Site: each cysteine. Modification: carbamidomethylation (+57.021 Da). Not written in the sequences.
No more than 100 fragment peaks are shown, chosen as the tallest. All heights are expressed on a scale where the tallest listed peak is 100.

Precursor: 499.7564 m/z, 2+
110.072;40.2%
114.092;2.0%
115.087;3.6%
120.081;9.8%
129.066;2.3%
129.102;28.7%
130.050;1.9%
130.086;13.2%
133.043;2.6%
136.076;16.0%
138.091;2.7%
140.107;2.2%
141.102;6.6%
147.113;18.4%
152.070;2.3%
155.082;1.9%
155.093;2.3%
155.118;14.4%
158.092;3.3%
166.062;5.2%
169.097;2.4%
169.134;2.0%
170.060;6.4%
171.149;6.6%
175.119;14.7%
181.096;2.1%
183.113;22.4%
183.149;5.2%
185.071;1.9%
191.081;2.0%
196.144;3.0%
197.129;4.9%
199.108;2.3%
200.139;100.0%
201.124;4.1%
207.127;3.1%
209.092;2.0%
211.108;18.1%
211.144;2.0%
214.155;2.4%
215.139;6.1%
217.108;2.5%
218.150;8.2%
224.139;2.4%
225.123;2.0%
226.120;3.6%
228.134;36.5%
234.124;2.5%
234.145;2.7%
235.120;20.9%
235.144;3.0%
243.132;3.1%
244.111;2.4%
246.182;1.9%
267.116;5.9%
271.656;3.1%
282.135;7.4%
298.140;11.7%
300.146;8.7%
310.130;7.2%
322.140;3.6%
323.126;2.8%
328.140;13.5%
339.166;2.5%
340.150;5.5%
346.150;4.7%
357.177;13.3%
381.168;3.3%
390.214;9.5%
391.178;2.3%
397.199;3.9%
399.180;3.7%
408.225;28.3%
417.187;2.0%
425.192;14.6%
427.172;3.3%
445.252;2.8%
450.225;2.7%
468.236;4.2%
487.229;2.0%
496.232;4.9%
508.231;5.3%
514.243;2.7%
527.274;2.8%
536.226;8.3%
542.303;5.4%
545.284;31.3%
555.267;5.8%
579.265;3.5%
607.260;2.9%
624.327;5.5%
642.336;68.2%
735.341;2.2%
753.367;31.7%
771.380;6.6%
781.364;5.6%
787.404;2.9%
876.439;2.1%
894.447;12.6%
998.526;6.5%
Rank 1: NLEPHW(kyn)AK, probability 90%
Molecular formula: C45H67N13O13; Calculated mass: 997.4981 Da
Ions assigned: 110.072 -> imm H, 129.102 -> y(1)-H2O, 130.086 -> y(1)-NH3, 147.113 -> y(1), 200.139 -> a(2), 201.124 -> y(2)-NH3, 211.108 -> b(2)-NH3, 215.139 -> int. LE-CO, 218.150 -> y(2), 225.123 -> int. LE-H2O, 228.134 -> b(2), 235.120 -> int. PH, 243.132 -> int. LE, 300.146 -> int. HW(kyn)-CO, 328.140 -> int. HW(kyn), 339.166 -> b(3)-H2O, 340.150 -> b(3)-NH3, 357.177 -> b(3), 390.214 -> y(3)-H2O, 399.180 -> int. HW(kyn)A, 408.225 -> y(3), 425.192 -> int. PHW(kyn), 496.232 -> int. PHW(kyn)A, 527.274 -> y(4)-H2O, 545.284 -> y(4), 642.336 -> y(5), 753.367 -> y(6)-H2O, 771.380 -> y(6), 781.364 -> b(6)

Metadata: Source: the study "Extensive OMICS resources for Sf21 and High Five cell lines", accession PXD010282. The study covers Spodoptera frugiperda and Trichoplusia ni. Recorded for this sample: strain: Sf21; material: cells; extract: tryptic peptides, high pH reversed-phase prefractionated; method: MaxQuant Andromeda peak list, HCD FTMS. Proteolysis: trypsin. Peaks come from MaxQuant's processed lists, in which most multiply charged fragments are given as 1+.